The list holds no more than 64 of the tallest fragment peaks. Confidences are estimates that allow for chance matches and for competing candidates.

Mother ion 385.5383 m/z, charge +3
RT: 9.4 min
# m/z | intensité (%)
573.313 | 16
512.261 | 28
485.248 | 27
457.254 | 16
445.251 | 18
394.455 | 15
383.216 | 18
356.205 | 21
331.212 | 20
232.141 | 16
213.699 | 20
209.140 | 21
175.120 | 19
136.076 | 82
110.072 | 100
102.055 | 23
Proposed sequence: RAQEPGANVGR [very strong, 99%]
Calculated mass: 1153.5952 Da
Residues the ladder does not order: R1-Q3, G6-A7
Peak assignments:
175.120: y1+
232.141: y2+
331.212: y3+
445.251: y4+
573.313: y6+
356.205: b3+
485.248: b4+
457.254: a4+
102.055: immonium E

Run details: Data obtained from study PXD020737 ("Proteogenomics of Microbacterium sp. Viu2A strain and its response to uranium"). The sample comes from Microbacterium sp. Experimental condition: strain: Viu2A. Enzyme used for proteolysis: trypsin. The experiment used Q Exactive HF as its mass spectrometer.